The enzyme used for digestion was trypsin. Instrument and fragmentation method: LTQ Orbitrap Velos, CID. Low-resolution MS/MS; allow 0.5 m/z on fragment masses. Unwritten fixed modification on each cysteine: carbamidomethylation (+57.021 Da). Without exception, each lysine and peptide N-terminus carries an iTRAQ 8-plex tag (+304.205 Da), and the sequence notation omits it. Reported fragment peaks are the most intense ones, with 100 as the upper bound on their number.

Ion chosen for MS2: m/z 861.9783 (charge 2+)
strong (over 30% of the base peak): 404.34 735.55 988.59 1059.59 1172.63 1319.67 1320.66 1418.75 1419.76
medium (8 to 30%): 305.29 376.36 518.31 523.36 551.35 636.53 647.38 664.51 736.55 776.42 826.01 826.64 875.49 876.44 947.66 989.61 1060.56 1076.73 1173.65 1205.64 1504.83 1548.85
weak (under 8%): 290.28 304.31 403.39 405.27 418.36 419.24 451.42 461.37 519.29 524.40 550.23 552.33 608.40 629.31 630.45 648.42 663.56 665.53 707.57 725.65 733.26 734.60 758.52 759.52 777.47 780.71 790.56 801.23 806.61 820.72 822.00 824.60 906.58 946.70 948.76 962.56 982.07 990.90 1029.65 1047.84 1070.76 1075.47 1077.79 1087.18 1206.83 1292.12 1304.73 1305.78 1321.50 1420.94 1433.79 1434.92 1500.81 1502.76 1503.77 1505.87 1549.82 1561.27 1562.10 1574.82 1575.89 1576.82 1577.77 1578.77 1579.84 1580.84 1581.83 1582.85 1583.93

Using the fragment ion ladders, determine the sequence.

The precursor ion (m/z 861.9783, charge 2+) has a neutral mass of 1721.942 Da.

Beginning at water plus a proton (19.018), read the y ions from the C-terminus:
y2 290.28: +271.26 = tentatively D + R, order unknown
y3 419.24: +128.96 = E
y4 518.31: +99.07 = V
y5 647.38: +129.07 = E
y6 776.42: +129.04 = E
y7 875.49: +99.07 = V
y8 988.59: +113.10 = L/I
y9 1059.59: +71.00 = A
y10 1172.63: +113.04 = L/I
y11 1319.67: +147.04 = F
What is left from the last y ion to MH+: 403.28 = V with the terminal +304.21

b series, N-terminal end first, starting from the mass of a proton (1.007):
b1 404.34: +403.33 = V with the terminal +304.21
b2 551.35: +147.01 = F
b3 664.51: +113.16 = L/I
b4 735.55: +71.04 = A
b6 947.66: +212.11 = tentatively D + P, or L/I + V, order unknown
b7 1076.73: +129.07 = E
b8 1205.64: +128.91 = E
b9 1304.73: +99.09 = V
b10 1433.79: +129.06 = E
b11 1548.85: +115.06 = D
Final b -> MH+ less water: 156.09 = R

For the matched peptide, VFLALVEEVEDR, the calculated mass is 1721.951 Da. Telling L from I takes more than these masses.

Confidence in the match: very strong
Fragment matches: y(2) (290.28); a(1) (376.36); b(1) (404.34); b(1) isotope (405.27); y(3) (419.24); y(4) (518.31); y(4) isotope (519.29); a(2) (523.36); b(2) (551.35); b(2) isotope (552.33); y(5)-H2O (629.31); a(3) (636.53); y(5) (647.38); y(5) isotope (648.42); b(3) (664.51); b(3) isotope (665.53); a(4) (707.57); b(4) (735.55); b(4) isotope (736.55); y(6) (776.42); y(6) isotope (777.47); a(5) (820.72); y(7) (875.49); y(7) isotope (876.44); b(6) (947.66); b(6) isotope (948.76); y(8) (988.59); y(8) isotope (989.61); y(9) (1059.59); y(9) isotope (1060.56); b(7) (1076.73); b(7) isotope (1077.79); y(10) (1172.63); y(10) isotope (1173.65); b(8) (1205.64); b(8) isotope (1206.83); b(9) (1304.73); b(9) isotope (1305.78); y(11) (1319.67); y(11) isotope (1320.66); b(10) (1433.79); b(10) isotope (1434.92); b(11) (1548.85); b(11) isotope (1549.82)